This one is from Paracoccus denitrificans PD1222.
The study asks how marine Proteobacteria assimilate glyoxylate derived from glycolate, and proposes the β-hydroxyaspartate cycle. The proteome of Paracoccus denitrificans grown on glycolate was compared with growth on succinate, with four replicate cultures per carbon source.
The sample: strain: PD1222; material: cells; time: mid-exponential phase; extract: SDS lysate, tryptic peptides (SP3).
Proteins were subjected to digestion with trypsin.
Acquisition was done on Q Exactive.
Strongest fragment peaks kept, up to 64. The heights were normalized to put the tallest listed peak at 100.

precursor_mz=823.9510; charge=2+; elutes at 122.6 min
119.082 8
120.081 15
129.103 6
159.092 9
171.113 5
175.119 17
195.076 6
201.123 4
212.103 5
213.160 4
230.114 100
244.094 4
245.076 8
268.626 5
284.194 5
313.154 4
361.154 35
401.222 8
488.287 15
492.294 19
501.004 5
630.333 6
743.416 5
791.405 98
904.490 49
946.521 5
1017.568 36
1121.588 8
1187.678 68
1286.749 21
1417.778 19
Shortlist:
- TQMVGLLLPSDFLGR (prob. 99%)
PTMs: none
Formula: C74H123N19O21S
Calculated monoisotopic mass: 1645.8862 Da
Precursor mass error: +0.8 ppm
Explained intensity: 84%
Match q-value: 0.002
Source protein: Putative transcriptional regulator, Crp/Fnr family (Pden_1850, A1B353)
Protein's organism: Paracoccus denitrificans
Neutral mass: 1645.887 Da
Order taken from the database: T1-Q2, G5-L6, P9-D11, F12-G14
Marked peaks:
| m/z | ion |
|---|---|
| 230.114 | b2 |
| 791.405 | y7 |
| 1187.678 | y11 |
| 904.490 | y8 |
| 1017.568 | y9 |
| 361.154 | b3 |
| 1286.749 | y12 |
| 1417.778 | y13 |
| 492.294 | y4 |
| 175.119 | y1 |
| 120.081 | imm F |
| 401.222 | internal MVGL |
| 630.333 | b6 |
| 743.416 | b7 |
| 171.113 | internal GL |
| 212.103 | b2-18 |